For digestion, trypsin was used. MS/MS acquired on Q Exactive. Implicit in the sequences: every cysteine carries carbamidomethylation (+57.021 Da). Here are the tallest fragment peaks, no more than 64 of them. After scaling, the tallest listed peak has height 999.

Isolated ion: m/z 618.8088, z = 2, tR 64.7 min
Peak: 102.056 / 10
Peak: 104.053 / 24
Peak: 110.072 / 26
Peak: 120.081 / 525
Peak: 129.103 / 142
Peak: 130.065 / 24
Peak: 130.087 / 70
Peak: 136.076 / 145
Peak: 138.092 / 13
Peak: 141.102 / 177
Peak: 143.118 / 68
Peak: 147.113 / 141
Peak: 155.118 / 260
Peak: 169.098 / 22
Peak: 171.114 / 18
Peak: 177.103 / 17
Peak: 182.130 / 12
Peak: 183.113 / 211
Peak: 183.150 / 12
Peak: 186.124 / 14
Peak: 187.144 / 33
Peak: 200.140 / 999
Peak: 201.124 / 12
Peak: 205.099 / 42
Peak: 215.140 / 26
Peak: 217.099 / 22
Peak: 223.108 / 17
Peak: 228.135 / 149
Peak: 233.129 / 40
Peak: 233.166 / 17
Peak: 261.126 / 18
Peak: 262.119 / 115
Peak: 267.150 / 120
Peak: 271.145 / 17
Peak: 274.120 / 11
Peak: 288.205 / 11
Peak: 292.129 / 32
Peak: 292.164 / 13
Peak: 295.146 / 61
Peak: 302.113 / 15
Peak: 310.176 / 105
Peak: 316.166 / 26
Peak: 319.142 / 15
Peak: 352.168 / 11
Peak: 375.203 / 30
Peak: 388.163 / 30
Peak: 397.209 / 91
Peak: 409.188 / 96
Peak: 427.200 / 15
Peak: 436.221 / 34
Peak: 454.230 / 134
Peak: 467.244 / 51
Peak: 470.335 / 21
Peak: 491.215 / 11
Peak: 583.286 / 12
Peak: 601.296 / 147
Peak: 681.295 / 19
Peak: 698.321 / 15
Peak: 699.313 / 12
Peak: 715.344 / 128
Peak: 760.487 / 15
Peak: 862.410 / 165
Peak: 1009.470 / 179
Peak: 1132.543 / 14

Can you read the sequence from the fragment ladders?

The 2+ precursor ion, m/z 618.8088, has neutral mass 1235.603 Da.

y fragments, read from the C-terminus, starting with one water and one proton (19.018):
y1 147.113: +128.095 = K
y2 310.176: +163.063 = Y
y3 397.209: +87.033 = S
y4 454.230: +57.021 = G
y5 601.296: +147.066 = F
y6 715.344: +114.048 = N
y7 862.410: +147.066 = F
y8 1009.470: +147.060 = F
Last y ion to whole peptide (MH+): 227.14 = a gap that may be A + R, or L/I + N, or Q + V (this step gives no order)

b ions in order from the N-terminus, measured from a proton (1.007):
b2 228.135: +227.128 = a gap that may be A + R, or L/I + N, or Q + V (this step gives no order)
b3 375.203: +147.068 = F

Sequence with mass gaps: (227.128 Da)FFNFGSYK.

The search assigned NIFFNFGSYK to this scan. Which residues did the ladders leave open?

227.128 Da is NI, whose residues add up to 227.127.
The peptide's calculated mass is 1235.598 Da.

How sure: 99%
Peaks accounted for:
120.081,immonium F
129.103,y1-H2O
130.087,y1-NH3
136.076,immonium Y
147.113,y1
177.103,internal-FG-CO
200.140,a2
205.099,internal-FG
228.135,b2
262.119,internal-FN
267.150,internal-FF-CO
274.120,internal-FGS-H2O
292.129,internal-FGS
292.164,y2-H2O
295.146,internal-FF
310.176,y2
319.142,internal-NFG
375.203,b3
397.209,y3
409.188,internal-FFN
436.221,y4-H2O
454.230,y4
583.286,y5-H2O
601.296,y5
698.321,y6-NH3
715.344,y6
862.410,y7
1009.470,y8